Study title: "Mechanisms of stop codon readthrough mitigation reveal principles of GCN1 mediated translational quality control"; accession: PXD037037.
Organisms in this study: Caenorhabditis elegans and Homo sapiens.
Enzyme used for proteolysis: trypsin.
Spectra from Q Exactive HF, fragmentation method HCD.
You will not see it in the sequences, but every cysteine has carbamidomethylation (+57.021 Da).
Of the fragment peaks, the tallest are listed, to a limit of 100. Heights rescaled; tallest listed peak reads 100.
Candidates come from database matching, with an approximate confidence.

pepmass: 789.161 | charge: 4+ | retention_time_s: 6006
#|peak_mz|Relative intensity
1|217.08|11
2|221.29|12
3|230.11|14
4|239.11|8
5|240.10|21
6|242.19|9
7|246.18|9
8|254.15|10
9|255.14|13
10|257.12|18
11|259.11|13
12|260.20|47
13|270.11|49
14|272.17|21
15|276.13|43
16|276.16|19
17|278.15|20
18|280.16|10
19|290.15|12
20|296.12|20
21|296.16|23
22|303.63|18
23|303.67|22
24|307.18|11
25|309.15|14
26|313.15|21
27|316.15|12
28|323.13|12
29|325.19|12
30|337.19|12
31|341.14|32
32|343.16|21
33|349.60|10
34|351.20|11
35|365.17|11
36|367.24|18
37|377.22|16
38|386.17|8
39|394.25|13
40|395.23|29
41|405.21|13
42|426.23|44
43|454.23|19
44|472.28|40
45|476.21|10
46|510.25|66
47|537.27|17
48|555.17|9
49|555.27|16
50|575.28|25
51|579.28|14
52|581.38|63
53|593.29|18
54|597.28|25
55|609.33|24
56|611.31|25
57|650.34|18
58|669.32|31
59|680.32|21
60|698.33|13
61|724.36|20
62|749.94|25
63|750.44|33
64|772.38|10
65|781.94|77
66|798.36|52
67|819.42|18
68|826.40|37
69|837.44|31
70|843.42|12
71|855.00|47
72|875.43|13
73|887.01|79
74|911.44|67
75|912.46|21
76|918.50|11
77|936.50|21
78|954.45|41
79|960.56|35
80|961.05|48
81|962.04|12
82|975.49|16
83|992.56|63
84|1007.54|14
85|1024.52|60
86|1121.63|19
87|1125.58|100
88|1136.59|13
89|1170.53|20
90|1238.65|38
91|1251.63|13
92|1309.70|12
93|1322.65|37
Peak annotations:
m/z 217.08: b2
m/z 255.14: y2-NH3
m/z 272.17: y2
m/z 296.12: b3-H2O
m/z 581.38: y5
m/z 593.29: b6-H2O
m/z 611.31: b6
m/z 749.94: y13-CH4SO(2+)
m/z 750.44: y13-CH4SO(2+) 13C
m/z 781.94: y13(2+)
m/z 855.00: y15-CH4SO(2+)
m/z 887.01: y15(2+)
m/z 960.56: y17-CH4SO(2+)
m/z 992.56: y17(2+)
m/z 1170.53: b11
Peptide call: ESPPTVDSTQQPNPLPLRLPEM[Oxidation]EPLVPR
Confidence in the match: probable
Theoretical neutral mass: 3152.6176 Da; Cleavages seen: 7 of 27; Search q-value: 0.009; Source protein: Pericentriolar material 1 protein (PCM1, Q15154); Species: Homo sapiens; Order taken from the database: E1-S2, P3-V6, D7-Q11, P12-N13, P14-L15, P16-E23, P24-V26, P27-R28
Likely co-fragmented peptide: GPDALTLLEYTETR (2+, m/z 789.90): b3 270.11, y2 276.16, b4 341.14, y3 405.21, b5 454.23, b6 555.27, y5 669.32, y6 798.36, y7 911.44, y8 1024.52, y9 1125.58, y10 1238.65, y11 1309.70